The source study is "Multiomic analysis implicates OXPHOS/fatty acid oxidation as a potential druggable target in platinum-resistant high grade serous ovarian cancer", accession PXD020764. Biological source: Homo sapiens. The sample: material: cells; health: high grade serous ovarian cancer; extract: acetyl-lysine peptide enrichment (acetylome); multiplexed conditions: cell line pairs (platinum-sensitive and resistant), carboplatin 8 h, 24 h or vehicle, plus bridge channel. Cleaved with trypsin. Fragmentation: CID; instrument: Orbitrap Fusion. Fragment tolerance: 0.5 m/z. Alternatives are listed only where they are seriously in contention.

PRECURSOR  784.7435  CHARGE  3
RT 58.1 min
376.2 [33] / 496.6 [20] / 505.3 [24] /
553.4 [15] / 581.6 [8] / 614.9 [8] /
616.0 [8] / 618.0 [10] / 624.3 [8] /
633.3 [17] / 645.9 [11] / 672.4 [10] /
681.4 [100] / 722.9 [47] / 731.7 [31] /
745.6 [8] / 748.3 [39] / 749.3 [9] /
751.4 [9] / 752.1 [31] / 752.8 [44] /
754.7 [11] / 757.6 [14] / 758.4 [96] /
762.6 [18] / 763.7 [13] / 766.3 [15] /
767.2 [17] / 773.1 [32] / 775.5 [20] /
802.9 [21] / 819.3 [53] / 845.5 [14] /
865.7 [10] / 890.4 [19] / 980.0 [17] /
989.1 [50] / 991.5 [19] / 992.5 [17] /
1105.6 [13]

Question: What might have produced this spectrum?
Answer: [+229.1629]-DSSVGK[+42.0106]M[+15.9949]IGQATAADQEK[+229.1629] (confident)

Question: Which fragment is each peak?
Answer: 376.2 -> y1, 505.3 -> y2, 553.4 -> b8++, 581.6 -> b9++, 624.3 -> y10++, 633.3 -> y3, 645.9 -> b10++, 722.9 -> b12-H2O++, 731.7 -> b12++, 748.3 -> y4, 749.3 -> y4 M+1, 754.7 -> y12++, 758.4 -> b13-H2O++, 767.2 -> b13++, 802.9 -> b14++, 819.3 -> y5, 890.4 -> y6, 980.0 -> b17-H2O++, 989.1 -> b17++, 991.5 -> y7, 1105.6 -> b8

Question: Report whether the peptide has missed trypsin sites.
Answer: None were missed.

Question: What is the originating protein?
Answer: Protein AF1q (MLLT11, Q13015), residues 42 to 59.